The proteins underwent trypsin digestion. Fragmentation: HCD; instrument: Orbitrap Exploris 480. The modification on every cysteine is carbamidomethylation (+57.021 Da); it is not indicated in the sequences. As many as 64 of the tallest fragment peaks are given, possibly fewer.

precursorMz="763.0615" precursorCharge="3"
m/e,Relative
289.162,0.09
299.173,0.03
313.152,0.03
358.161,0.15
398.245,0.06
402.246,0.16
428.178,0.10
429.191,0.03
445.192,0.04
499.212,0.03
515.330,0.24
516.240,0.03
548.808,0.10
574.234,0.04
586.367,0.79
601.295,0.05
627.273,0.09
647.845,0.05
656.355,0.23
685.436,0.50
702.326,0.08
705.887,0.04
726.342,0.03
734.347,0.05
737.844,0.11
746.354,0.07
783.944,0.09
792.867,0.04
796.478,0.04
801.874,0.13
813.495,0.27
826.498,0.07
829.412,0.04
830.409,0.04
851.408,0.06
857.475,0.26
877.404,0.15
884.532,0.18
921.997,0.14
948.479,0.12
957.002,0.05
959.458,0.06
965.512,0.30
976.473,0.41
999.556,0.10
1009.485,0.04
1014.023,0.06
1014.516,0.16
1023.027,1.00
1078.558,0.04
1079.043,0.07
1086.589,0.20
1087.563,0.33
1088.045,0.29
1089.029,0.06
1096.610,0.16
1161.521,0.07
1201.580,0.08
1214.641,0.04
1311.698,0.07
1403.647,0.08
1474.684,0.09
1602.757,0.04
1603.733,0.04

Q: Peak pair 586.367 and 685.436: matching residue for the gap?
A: The residue matching the gap of 99.069 is valine (V), residue mass 99.068.

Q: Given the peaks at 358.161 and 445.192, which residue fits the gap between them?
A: It works out to 87.031, which fits serine (S) (residue mass 87.032).

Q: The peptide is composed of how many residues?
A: Its length is 20 residues.

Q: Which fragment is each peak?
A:
  289.162 y2
  402.246 y3
  515.330 y4
  586.367 y5
  685.436 y6
  813.495 y7
  884.532 y8
  999.556 y9
  1086.589 y10
  1214.641 y11
  1311.698 y12
  656.355 y12 2+
  705.887 y13 2+
  783.944 y14 2+
  857.475 y15 2+
  921.997 y16 2+
  965.512 y17 2+
  1023.027 y18 2+
  358.161 b3
  445.192 b4
  574.234 b5
  877.404 b7
  976.473 b8
  1201.580 b10
  601.295 b10 2+
  1403.647 b12
  702.326 b12 2+
  1474.684 b13
  737.844 b13 2+
  1602.757 b14
  801.874 b14 2+
  851.408 b15 2+
  647.845 y12-NH3 2+
  957.002 y17-NH3 2+
  1014.023 y18-H2O 2+
  1014.516 y18-NH3 2+
  1079.043 y19-NH3 2+
  792.867 b14-H2O 2+
  948.479 a8
  299.173 internal AQV
  313.152 internal PQS
  428.178 internal PQSD
  499.212 internal PQSDA
  627.273 internal PQSDAQ

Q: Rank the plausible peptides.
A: LEDSEFRVPQSDAQVALLNR
How sure: 0.99

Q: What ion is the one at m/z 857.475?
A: It is y15 2+ at m/z 857.475: the last 15 residues (FRVPQSDAQVALLNR), charge 2+.

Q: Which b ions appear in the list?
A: b3, b4, b5, b7, b8, b10, b12, b13, b14 and b15.

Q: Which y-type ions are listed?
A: y2, y3, y4, y5, y6, y7, y8, y9, y10, y11, y12, y13, y14, y15, y16, y17 and y18.